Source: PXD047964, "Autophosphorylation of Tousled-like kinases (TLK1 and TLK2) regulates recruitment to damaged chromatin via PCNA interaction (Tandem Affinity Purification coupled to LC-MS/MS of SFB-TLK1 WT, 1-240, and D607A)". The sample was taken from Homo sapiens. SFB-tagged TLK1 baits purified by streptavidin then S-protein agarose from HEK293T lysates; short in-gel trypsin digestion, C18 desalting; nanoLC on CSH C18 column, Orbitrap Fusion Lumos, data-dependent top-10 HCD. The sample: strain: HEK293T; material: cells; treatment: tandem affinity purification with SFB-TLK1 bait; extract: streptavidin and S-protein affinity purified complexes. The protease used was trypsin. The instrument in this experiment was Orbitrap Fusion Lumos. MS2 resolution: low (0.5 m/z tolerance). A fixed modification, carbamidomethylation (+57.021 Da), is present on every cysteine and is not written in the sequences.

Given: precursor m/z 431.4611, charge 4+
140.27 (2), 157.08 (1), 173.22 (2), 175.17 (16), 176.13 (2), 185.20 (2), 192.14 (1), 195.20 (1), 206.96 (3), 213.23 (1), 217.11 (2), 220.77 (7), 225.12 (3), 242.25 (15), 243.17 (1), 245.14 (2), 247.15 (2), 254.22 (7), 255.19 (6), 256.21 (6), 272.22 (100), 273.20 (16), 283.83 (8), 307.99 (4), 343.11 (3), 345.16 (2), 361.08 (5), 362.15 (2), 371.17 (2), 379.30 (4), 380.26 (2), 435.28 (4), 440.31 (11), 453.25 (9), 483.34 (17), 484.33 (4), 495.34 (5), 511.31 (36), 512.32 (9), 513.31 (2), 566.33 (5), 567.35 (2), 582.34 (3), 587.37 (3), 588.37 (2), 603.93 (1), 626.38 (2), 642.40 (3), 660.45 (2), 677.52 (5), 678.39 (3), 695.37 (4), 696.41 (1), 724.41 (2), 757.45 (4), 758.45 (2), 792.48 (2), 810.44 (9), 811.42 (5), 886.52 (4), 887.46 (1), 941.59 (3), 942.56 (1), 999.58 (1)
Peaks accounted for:
175.17 y1
220.77 b4^2
272.22 y2
379.30 b7^2
440.31 b4
483.34 y4-NH3 or a5
511.31 b5
512.32 b5 M+1
587.37 y5
757.45 b7
758.45 b7 M+1
886.52 b8
887.46 b8 M+1
Leading candidate: PREGAMDELHSLDPR
Posterior probability: 0.99
Calculated mass: 1721.8155 Da | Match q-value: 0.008 | Protein match: Serine/threonine-protein kinase tousled-like 1 (TLK1, Q9UKI8) | Protein positions: 44-58 | Observed mass: 1721.815 Da